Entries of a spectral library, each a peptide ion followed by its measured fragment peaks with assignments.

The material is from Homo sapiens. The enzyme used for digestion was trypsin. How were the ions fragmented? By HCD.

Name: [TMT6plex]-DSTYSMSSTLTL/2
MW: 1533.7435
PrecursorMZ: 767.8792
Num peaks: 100
110.071 2
120.081 6
125.071 4
132.102 8 y1
136.076 24 Imm-Y
142.123 2
143.082 3
147.077 2
147.113 5
152.107 2
153.066 6
157.061 3
169.097 5
169.134 4
171.076 9 internal ST-H2O
175.119 3
187.144 20
189.087 2 internal ST
191.085 6 internal SM-CO
197.129 5
201.070 3 internal SM-H2O
201.123 2
212.103 3
213.087 3
213.123 2
215.139 22 y2-H2O
219.080 6 internal SM
222.088 2
227.920 2
230.114 2
230.170 12 tag ion
233.092 2
233.150 25 y2
237.123 3
238.119 4
240.098 8
240.134 3
243.134 4
248.161 2
256.129 4
258.109 5
258.145 38
268.093 3
270.091 3
286.104 4
286.139 25
288.101 4 internal SMS-H2O
306.112 4 internal SMS
316.187 3 internal TLT
328.223 4 y3-H2O
345.197 10 b1
348.674 3
351.203 3
376.276 3
383.185 16
385.209 11
392.190 12
410.706 5
429.271 2 y4-H2O
432.230 7 b2
448.705 4
462.291 2
483.215 2
492.219 2
498.292 3
501.228 5
505.283 6 a3
515.269 5 b3-H2O
533.277 28 b3
599.341 2
609.309 4
652.315 3
668.347 10 a4
678.328 5 b4-H2O
696.340 51 b4
722.393 4
753.363 3
755.375 11 a5
765.362 53 b5-H2O
783.372 100 b5
802.444 2
868.407 2
886.416 10 a6
891.440 3
896.398 12 b6-H2O
914.413 37 b6
932.432 2
973.449 6 a7
983.433 10 b7-H2O
1001.445 24 b7
1052.459 4
1060.485 4 a8
1070.467 24 b8-H2O
1088.475 11 b8
1127.486 4
1145.497 5
1153.501 9
1161.532 6 a9
1171.514 24 b9-H2O
1189.522 6 b9
Confidence in the match: secure